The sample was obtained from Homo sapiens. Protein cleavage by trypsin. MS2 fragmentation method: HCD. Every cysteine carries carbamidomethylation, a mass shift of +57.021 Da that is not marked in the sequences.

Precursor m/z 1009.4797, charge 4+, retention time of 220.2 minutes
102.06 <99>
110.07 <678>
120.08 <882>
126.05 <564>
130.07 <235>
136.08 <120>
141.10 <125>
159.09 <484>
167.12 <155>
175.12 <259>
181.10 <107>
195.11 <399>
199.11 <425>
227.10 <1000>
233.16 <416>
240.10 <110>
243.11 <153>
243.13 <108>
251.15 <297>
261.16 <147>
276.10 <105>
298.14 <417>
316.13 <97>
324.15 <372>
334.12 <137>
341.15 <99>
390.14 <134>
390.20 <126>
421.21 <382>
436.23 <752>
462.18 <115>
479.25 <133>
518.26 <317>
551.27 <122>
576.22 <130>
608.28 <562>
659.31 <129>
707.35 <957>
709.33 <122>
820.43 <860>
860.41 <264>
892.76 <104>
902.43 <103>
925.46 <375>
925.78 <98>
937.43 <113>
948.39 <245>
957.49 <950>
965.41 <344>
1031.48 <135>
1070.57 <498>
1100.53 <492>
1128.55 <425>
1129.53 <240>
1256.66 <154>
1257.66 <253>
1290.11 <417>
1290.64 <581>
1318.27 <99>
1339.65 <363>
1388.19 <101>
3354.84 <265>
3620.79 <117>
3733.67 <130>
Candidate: FLEWM(ox)QNPEAPPPPEPTWEEQQTSVLHLVGDNFR, probability 90%
Formula: C183H264N46O56S
Monoisotopic mass: 4033.8945 Da
Intensity explained: 75%
Organism: Homo sapiens
Precursor neutral mass: 4033.890 Da
Peak annotations:
102.06: imm(E)
110.07: imm(H)
120.08: imm(F)
159.09: imm(W)
167.12: internal-PP-CO
175.12: y1
181.10: internal-PT-H2O
195.11: internal-PP
199.11: internal-PT
227.10: internal-PE
233.16: a2
243.11: internal-QN
243.13: internal-LE
251.15: internal-LH
261.16: b2
276.10: internal-M(ox)Q
298.14: internal-PEA
316.13: internal-EW
324.15: internal-PPE
334.12: internal-WM(ox)
341.15: internal-NPE
390.14: internal-M(ox)QN
390.20: b3
421.21: internal-PPPE
436.23: y3
462.18: internal-WM(ox)Q
479.25: y8 2+
518.26: internal-PPPPE
551.27: y4
608.28: y5
659.31: b5-CH4SO
707.35: y6
820.43: y7
860.41: y22 3+
892.76: y23 3+
948.39: b7-NH3
957.49: y8
965.41: b7
1070.57: y9
1128.55: y19 2+
1256.66: y11
1290.11: y22 2+